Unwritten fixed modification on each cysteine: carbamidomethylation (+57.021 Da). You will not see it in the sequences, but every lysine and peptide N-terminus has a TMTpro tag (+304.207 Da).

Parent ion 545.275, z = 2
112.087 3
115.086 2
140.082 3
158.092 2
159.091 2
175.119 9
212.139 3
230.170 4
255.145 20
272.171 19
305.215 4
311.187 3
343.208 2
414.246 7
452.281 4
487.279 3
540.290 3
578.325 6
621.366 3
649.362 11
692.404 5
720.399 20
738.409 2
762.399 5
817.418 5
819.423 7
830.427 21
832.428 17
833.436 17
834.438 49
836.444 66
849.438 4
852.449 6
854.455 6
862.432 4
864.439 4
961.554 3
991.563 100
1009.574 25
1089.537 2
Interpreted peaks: 175.119 y1+, 272.171 y2+, 343.208 y3+, 414.246 y4+, 452.281 b1+, 158.092 y1-NH3+, 255.145 y2-NH3+, 540.290 y6-H3PO4+, 578.325 b3-H3PO4+, 649.362 b4-H3PO4+, 720.399 b5-H3PO4+, 1089.537 parent+, 112.087 imm. R-NH3, 305.215 tag ion
Top hit: FGS(ph)AAPR
Confidence: 0.99
Competing matches: none found
Bonds covered: 5 of 6
Source protein: Metabotropic glutamate receptor 2 (Grm2, P31421)
Taxon: Rattus norvegicus
Neutral mass: 1088.535 Da
Stretches of unproven order: G2-S3

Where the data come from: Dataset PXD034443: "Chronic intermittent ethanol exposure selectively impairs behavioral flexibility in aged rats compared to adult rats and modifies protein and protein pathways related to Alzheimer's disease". Derived from Rattus norvegicus. Experimental condition: material: hippocampus; time: young adult (8 weeks old at start); extract: phosphopeptide enrichment; tmt mix: ethanol gavage and water gavage rats; fraction: 3. enzyme=trypsin. Note that the instrument was Q Exactive HF.